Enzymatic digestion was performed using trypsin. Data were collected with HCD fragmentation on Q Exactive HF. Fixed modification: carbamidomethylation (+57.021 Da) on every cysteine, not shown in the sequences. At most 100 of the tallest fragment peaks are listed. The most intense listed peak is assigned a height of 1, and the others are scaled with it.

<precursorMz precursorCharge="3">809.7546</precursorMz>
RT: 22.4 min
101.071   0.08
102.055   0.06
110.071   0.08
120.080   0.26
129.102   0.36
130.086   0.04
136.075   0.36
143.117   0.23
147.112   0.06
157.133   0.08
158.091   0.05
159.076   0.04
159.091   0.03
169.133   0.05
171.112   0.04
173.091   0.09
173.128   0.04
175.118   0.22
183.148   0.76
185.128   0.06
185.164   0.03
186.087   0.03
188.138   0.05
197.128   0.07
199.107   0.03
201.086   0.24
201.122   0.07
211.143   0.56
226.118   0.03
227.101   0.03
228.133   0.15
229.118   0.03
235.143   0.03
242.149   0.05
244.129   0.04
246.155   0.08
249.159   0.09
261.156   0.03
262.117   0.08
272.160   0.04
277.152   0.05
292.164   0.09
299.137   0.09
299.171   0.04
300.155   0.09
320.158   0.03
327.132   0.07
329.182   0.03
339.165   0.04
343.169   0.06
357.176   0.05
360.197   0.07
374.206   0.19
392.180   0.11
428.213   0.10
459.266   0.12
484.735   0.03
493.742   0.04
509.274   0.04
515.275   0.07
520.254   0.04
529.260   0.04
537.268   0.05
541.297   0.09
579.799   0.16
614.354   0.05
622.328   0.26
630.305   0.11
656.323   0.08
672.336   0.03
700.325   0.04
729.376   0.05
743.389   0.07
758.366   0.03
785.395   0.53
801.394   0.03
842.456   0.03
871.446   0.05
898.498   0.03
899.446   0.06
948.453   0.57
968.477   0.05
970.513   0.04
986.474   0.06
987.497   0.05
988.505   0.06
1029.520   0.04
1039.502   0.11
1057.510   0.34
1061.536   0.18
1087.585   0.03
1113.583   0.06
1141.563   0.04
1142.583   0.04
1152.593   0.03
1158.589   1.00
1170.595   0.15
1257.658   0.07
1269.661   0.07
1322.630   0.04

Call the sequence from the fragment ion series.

The precursor has m/z 809.7546 and charge 3+, which gives a neutral mass of 2426.242 Da.

y ladder, read from the C-terminal end, beginning with water plus a proton (19.018):
y1 175.118: +156.100 = R
y2 246.155: +71.037 = A
y3 360.197: +114.042 = N
y4 459.266: +99.069 = V
y5 622.328: +163.062 = Y
y6 785.395: +163.067 = Y
y7 948.453: +163.058 = Y
y8 1061.536: +113.083 = L/I
y9 1158.589: +97.053 = P
y10 1257.658: +99.069 = V
Gap from the last y ion to MH+: 1169.59 = unidentified residues

With a proton (1.007) as the starting point, the b ladder from the N-terminus reads:
b2 201.086: +200.079 = a gap (could be A + E, in either order)
b3 300.155: +99.069 = V
b4 428.213: +128.058 = Q
b5 541.297: +113.084 = L/I
b6 656.323: +115.026 = D
b8 899.446: +243.123 = a gap (could be D + K, or R + S, in either order)
b9 986.474: +87.028 = S
b10 1057.510: +71.036 = A
b11 1170.595: +113.085 = L/I
b12 1269.661: +99.066 = V

These steps get as far as <200.079>VQLD<243.123>SALVPLYYYVNAR, leaving the gaps open. Leu and Ile weigh the same, so both are written L.

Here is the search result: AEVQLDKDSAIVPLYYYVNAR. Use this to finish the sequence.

200.079 = AE (calculated 200.080)
243.123 = KD (calculated 243.122)
The peptide's calculated mass is 2426.248 Da.

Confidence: secure
Fragment matches: imm Q (101.071); imm E (102.055); imm Y (136.075); internal-AI-CO (157.133); y1-NH3 (158.091); internal-SA (159.076); internal-VP-CO (169.133); a2 (173.091); y1 (175.118); internal-PL-CO (183.148); internal-AI (185.128); internal-NA (186.087); internal-VP (197.128); b2 (201.086); internal-EV-CO (201.122); internal-PL (211.143); internal-VQ (228.133); internal-EV (229.118); internal-QL (242.149); internal-DK (244.129); y2 (246.155); internal-LY-CO (249.159); a3 (272.160); internal-LY (277.152); internal-YY-CO (299.137); b3 (300.155); internal-YY (327.132); internal-EVQ-H2O (339.165); y3-NH3 (343.169); internal-EVQ (357.176); y3 (360.197); internal-PLY (374.206); b4 (428.213); y4 (459.266); b9-H2O²⁺ (484.735); b9²⁺ (493.742); b10-H2O²⁺ (520.254); b10²⁺ (529.260); internal-PLYY (537.268); b5 (541.297); y9²⁺ (579.799); y5 (622.328); b6 (656.323); y6 (785.395); a8 (871.446); b8 (899.446); y7 (948.453); b9 (986.474); a10 (1029.520); b10-H2O (1039.502); b10 (1057.510); y8 (1061.536); y9-NH3 (1141.563); b11-H2O (1152.593); y9 (1158.589); b11 (1170.595); y10 (1257.658); b12 (1269.661)